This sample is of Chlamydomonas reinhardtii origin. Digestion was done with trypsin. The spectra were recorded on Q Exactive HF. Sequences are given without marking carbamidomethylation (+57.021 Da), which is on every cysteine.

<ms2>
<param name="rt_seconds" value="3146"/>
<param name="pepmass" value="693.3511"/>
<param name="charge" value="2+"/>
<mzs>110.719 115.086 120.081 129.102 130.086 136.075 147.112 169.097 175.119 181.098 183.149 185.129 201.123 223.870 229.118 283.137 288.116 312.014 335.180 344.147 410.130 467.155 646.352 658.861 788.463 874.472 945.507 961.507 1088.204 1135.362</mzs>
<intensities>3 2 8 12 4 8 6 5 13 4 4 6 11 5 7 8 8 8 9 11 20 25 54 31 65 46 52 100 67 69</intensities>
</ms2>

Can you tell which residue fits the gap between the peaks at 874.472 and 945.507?
The difference is 71.035, which corresponds to alanine (A), residue mass 71.037.

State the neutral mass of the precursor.
M = (m/z − 1.00728) × 2 = 1384.688 Da.

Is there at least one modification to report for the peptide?
No reportable modification.

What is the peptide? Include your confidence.
DLDPAEVSAALER [99%]

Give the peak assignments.
175.119 = y(1), 201.123 = a(2), 229.118 = b(2), 344.147 = b(3), 646.352 = y(6), 874.472 = y(8), 945.507 = y(9)

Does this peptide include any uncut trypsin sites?
No missed sites.

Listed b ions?
b2 and b3.